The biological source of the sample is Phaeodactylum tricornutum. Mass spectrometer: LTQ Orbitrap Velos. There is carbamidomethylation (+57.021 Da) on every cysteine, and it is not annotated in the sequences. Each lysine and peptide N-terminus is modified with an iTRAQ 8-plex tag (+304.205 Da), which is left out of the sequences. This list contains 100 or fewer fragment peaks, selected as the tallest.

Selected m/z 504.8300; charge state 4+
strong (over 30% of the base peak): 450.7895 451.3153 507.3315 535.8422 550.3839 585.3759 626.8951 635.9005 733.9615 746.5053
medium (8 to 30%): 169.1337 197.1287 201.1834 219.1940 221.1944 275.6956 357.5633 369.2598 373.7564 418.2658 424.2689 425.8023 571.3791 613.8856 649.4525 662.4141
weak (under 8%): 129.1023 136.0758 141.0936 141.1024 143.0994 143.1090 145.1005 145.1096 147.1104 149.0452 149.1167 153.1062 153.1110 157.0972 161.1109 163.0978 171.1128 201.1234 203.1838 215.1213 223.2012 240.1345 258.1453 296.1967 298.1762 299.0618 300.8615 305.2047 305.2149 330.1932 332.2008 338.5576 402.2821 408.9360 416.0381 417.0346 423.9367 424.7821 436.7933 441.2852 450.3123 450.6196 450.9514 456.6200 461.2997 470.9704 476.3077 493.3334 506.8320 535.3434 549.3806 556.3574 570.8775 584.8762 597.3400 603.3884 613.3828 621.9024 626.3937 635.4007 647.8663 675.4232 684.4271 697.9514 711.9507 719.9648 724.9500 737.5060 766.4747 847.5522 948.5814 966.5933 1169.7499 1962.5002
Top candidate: KYLGVTPVVK, 0.99
Mods: only the fixed ones; Monoisotopic mass: 2015.2911 Da; Mass error: -0.1 ppm; Intensity explained: 72%; Bond coverage: 9 of 9; Residues whose order the peaks leave open: none
Identified fragments:
- int. GV-CO, 129.1023
- Imm-Y, 136.0758
- int. GV, 157.0972
- int. PV-CO, 169.1337
- int. LG, 171.1128
- int. PV, 197.1287
- int. VT, 201.1234
- int. GVT-H2O, 240.1345
- int. GVT, 258.1453
- y2^2+, 275.6956
- int. PVV, 296.1967
- int. VTP, 298.1762
- intact tag, 305.2149
- b1^2+, 369.2598
- y4^2+, 373.7564
- b2^2+, 450.7895
- y1, 451.3153
- b3^2+, 507.3315
- b4^2+, 535.8422
- y2, 550.3839
- b5^2+, 585.3759
- b6-H2O^2+, 626.8951
- b6^2+, 635.9005
- y3, 649.4525
- b7-H2O^2+, 675.4232
- b7^2+, 684.4271
- b8-H2O^2+, 724.9500
- b8^2+, 733.9615
- b1, 737.5060
- y4, 746.5053
- y5, 847.5522
- b5, 1169.7499